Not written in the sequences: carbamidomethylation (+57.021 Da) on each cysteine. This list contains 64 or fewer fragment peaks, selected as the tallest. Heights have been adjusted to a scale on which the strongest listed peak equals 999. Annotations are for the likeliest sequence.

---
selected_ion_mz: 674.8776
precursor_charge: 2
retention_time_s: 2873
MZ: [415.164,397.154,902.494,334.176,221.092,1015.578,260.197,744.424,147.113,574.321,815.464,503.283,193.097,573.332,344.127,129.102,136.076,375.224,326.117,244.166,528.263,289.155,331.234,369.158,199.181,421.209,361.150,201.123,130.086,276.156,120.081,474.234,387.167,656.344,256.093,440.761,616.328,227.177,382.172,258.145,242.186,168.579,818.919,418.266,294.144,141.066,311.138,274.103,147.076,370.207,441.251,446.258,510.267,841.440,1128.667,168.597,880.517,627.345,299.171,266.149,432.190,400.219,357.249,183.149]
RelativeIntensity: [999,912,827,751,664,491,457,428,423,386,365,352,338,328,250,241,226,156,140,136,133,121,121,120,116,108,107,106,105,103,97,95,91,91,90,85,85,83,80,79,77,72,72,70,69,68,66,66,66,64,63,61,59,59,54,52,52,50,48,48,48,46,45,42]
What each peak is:
mz,ion
147.113,y1
276.156,y2
375.224,y3
446.258,y4
503.283,y5
574.321,y6
744.424,y8
815.464,y9
902.494,y10
1015.578,y11
1128.667,y12
221.092,b2
334.176,b3
129.102,y1-H2O
130.086,y1-NH3
258.145,y2-H2O
193.097,a2
199.181,int(IL-CO)
201.123,int(LS)
227.177,int(IL)
299.171,int(AVAG)
136.076,imm(Y)
Candidate peptides:
* GYILSAAVAGAVEK: 99%
Modified residues: none
Elemental formula: C61H101N15O19
Error: +0.6 ppm
Explained intensity: 52%
Backbone bonds with an ion: 11 of 13
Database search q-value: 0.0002
Source protein: Chitinase II/V-like catalytic domain-containing protein (PSYICH_LOCUS5929, A0A9P0GBD7)
Protein positions: 180-193
Order not fixed by the main ion series: G1-Y2, A7-V8

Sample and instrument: This sample is of Psylliodes chrysocephalus origin. Sample conditions: material: whole body, adult females (pool of 4). Proteins were cut into peptides with trypsin. Acquisition: HCD on Q Exactive.